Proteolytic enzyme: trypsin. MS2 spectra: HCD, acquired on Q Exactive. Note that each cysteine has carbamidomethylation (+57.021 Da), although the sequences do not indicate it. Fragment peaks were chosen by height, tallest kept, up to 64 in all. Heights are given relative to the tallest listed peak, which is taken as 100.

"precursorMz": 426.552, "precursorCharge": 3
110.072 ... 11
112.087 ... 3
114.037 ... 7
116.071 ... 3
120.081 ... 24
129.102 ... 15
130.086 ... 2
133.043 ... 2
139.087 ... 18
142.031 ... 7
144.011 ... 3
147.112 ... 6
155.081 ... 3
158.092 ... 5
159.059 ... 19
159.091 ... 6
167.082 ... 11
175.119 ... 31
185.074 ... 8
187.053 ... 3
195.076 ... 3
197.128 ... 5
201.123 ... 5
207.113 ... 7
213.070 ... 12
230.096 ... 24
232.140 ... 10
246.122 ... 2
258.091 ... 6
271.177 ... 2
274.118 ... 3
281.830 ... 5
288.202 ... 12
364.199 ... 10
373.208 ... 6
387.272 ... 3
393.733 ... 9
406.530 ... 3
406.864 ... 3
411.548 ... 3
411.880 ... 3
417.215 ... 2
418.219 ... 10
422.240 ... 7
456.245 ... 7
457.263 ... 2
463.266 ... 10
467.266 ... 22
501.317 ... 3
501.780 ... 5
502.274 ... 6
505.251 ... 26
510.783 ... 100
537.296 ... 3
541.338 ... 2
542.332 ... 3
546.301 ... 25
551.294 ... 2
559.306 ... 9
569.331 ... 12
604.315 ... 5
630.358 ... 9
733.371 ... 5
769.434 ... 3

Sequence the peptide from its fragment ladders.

The precursor sits at m/z 426.552 with charge 3+, so the neutral mass is 1276.634 Da.

We read the y series from the C-terminus, starting from water plus a proton (19.018):
y1 175.119: +156.101 = R
y2 288.202: +113.083 = L/I
y3 387.272: +99.070 = V
y4 501.317: +114.045 = N
y5 630.358: +129.041 = E
The whole peptide (MH+) lies 647.28 above the last y ion, matching a stretch of undetermined residues

b series, N-terminal end first, starting from the mass of a proton (1.007):
b? 187.053: +186.046 = a gap that could be A + D, or E + G
b? 258.091: +71.038 = A

From b 258.091, y 630.358 and the neutral mass: 390.20 = a stretch of undetermined residues

These steps get as far as [gap 186.046]A[gap 390.20]ENVLR, leaving the gaps open. I and L are not distinguished.

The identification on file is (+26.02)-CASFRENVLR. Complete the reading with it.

Gap 186.046 -> (+26.02)-C(+57.02) (186.046)
Gap 390.20 -> SFR (390.202)
Whole peptide: calculated 1276.635 Da, measured 1276.634.

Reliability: strong, 90%
Ion assignments: y1 at 175.12, y2 at 288.20, y3 at 387.27, y4 at 501.32, y5 at 630.36, y6++ at 393.73, y7++ at 467.27, y8++ at 510.78, y9++ at 546.30, b1 at 187.05, b2 at 258.09, y1-NH3 at 158.09, y2-NH3 at 271.18, y6-NH3 at 769.43, y8-H2O++ at 501.78, y8-NH3++ at 502.27, y9-H2O++ at 537.30, a1 at 159.06, a2 at 230.10, ENVL internal at 456.25, imm. R-NH3 at 112.09, imm. F at 120.08, imm. C(cam) at 133.04